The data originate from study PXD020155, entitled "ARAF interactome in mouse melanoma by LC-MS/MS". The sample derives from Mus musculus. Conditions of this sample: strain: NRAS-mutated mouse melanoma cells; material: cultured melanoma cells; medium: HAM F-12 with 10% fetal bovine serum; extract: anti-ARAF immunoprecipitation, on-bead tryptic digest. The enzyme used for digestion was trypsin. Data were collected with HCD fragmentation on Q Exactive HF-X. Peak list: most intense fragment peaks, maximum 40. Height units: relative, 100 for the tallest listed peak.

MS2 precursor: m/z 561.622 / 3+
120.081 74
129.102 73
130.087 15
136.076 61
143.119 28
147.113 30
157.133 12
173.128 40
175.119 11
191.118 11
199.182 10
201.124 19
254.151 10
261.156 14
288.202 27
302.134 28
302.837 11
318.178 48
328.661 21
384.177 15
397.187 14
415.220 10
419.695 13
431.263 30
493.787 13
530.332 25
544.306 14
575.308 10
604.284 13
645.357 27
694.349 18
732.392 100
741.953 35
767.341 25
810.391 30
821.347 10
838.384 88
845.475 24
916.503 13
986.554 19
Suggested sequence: YGRDFQAISDVIGNK
How sure: 99%
Calculated mass: 1681.8424 Da
Organism: Mus musculus
Order not fixed by the main ion series: Y1-Q6
Identified fragments: 120.081 F immonium, 129.102 y1-H2O, 130.087 y1-NH3, 136.076 Y immonium, 147.113 y1, 173.128 internal IS-CO, 201.124 internal IS, 261.156 y2, 302.134 internal SDV, 318.178 y3, 384.177 b6²⁺, 415.220 internal ISDV, 419.695 b7²⁺, 431.263 y4, 530.332 y5, 645.357 y6, 732.392 y7, 767.341 b6, 810.391 a7, 838.384 b7, 845.475 y8, 916.503 y9